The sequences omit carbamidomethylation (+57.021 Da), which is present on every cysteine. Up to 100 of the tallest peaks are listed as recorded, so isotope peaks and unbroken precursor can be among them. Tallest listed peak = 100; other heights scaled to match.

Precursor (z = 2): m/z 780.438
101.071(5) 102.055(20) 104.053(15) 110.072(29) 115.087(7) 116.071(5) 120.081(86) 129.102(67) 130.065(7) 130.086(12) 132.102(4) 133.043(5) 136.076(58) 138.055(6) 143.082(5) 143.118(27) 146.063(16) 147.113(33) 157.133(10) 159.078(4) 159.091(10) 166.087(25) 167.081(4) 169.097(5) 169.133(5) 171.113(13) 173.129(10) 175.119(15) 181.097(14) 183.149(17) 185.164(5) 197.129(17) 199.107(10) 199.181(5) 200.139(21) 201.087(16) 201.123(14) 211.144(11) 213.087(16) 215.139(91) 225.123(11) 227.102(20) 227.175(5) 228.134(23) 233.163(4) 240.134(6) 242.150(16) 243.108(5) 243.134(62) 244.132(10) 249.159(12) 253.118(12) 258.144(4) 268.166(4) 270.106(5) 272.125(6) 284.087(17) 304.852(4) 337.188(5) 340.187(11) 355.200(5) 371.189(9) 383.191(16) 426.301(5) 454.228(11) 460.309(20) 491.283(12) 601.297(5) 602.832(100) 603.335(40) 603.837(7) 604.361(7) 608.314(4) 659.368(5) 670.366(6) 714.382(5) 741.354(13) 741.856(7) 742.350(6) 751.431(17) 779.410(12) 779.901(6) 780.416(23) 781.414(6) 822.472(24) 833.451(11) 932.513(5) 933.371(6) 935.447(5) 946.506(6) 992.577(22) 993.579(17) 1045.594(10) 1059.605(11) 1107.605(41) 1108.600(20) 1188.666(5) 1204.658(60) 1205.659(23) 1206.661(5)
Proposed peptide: EILPN[+0.9840]GLAFISSGLK
Posterior probability: 99%
Other contenders: none
Modifications: deamidation on N5
Chemical formula: C72H118N16O22
Theoretical neutral mass: 1558.8607 Da
Organism: Homo sapiens
Marked peaks: 102.055 (a1), 120.081 (imm F), 129.102 (y1-H2O), 130.086 (y1-NH3), 143.118 (GL-CO internal), 147.113 (y1), 171.113 (GL internal), 173.129 (IS-CO internal), 183.149 (LP-CO internal), 199.181 (IL-CO internal), 201.123 (IS internal), 211.144 (LP internal), 213.087 (PN[+0.9840] internal), 215.139 (a2), 225.123 (b2-H2O), 227.175 (IL internal), 240.134 (SGL-H2O internal), 242.150 (GLA internal), 243.134 (b2), 258.144 (SGL internal), 270.106 (PN[+0.9840]G internal), 383.191 (LPN[+0.9840]G internal), 454.228 (PN[+0.9840]GLA internal), 491.283 (y5), 601.297 (PN[+0.9840]GLAF internal), 602.832 (y12 2+), 603.335 (y12 2+ M+1), 603.837 (y12 2+ M+2), 604.361 (y6), 659.368 (y13 2+), 751.431 (y7), 822.472 (y8), 992.577 (y10), 993.579 (y10 M+1), 1107.605 (y11), 1108.600 (y11 M+1), 1204.658 (y12), 1205.659 (y12 M+1), 1206.661 (y12 M+2)

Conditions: The analysed material came from Homo sapiens. The sample: material: liver tissue; method: LC-MS/MS, Q Exactive HF. Fragmented by HCD.